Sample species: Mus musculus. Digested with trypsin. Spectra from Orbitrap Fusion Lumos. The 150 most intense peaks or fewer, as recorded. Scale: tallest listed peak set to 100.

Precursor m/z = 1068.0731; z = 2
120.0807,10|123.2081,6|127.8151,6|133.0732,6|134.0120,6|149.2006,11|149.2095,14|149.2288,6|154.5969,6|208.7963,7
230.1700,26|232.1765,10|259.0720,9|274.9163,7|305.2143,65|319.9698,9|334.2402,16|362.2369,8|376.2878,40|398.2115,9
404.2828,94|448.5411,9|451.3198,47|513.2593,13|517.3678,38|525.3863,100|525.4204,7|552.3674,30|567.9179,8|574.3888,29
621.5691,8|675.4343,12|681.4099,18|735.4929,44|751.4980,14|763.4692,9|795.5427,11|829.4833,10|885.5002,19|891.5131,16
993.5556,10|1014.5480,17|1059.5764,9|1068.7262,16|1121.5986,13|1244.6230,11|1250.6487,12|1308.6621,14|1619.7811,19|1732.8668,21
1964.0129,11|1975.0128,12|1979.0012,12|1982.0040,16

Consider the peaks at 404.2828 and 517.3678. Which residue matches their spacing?
The distance between the peaks is 113.0850, which fits the residue mass of leucine or isoleucine (L/I), 113.0841.

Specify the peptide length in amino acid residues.
Its length is 14 residues.

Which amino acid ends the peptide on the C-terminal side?
Lysine, symbol K.

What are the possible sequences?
{"(+304.21)-VLGTSETEEGFETK(+304.21)": 0.99}

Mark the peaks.
404.28	b1
305.21	tag ion
451.32	y1
376.29	a1
517.37	b2
552.37	y2
574.39	b3
885.50	y5
681.41	y3
1014.55	y6
891.51	b6
1121.60	b8
675.43	b4
1250.65	b9
1244.62	y8
120.08	F immonium

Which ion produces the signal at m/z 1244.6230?
The ion at m/z 1244.6230 is y8, corresponding to the last 8 residues (TEEGFETK), charge 1+.

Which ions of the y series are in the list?
y1, y2, y3, y5, y6 and y8.